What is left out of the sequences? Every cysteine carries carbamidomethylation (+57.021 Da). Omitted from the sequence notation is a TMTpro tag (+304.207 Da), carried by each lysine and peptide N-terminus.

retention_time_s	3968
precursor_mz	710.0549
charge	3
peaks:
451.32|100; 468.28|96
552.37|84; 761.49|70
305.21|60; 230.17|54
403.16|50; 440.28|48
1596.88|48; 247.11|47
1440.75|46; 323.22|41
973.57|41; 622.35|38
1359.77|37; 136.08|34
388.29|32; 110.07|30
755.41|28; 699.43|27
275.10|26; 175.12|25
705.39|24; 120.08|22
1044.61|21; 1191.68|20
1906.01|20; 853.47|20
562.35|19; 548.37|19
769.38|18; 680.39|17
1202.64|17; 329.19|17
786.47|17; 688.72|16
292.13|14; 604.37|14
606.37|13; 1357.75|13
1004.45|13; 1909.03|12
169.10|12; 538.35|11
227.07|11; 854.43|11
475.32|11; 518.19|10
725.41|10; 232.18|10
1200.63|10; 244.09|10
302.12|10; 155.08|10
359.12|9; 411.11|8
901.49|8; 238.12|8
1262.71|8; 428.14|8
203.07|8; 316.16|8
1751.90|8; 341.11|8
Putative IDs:
#1 YPGM(ox)PAFAPDKPGR (confidence 99%)
Molecular formula: C85[13C]14H152N20[15N]4O25S; Monoisotopic mass: 2127.1432 Da; Mass error: -0.2 ppm; Matched intensity: 42%; Backbone bonds with an ion: 10 of 13; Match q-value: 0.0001; From protein: Serum paraoxonase/lactonase 3 (Pon3, Q62087); Residues: 71-84; Order not shown by the fragments: P2-G3, P9-D10, P12-G13
Assigned peaks: y1+ 175.12 | y3+ 329.19 | y4+ 761.49 | y6+ 973.57 | y7+ 1044.61 | y8+ 1191.68 | y9+ 1262.71 | y10+ 1359.77 | y10++ 680.39 | b1+ 468.28 | b3+ 622.35 | b4+ 769.38 | y13-CH4SO+ 1596.88 | b4-CH4SO+ 705.39 | a1+ 440.28 | precursor-CH4SO+++ 688.72 | internal PGM(ox) 302.12 | internal PAF 316.16 | immonium F 120.08 | immonium Y 136.08 | tag ion 305.21

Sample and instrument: Origin (species): Mus musculus. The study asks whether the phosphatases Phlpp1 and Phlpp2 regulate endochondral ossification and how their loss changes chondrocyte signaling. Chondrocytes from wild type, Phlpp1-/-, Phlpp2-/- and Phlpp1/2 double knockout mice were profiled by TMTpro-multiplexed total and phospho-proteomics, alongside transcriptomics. Sample conditions: material: chondrocytes; extract: total protein (unenriched); fraction: 11. Peptides were generated by digestion with trypsin. The mass spectrometer was Orbitrap Fusion Lumos.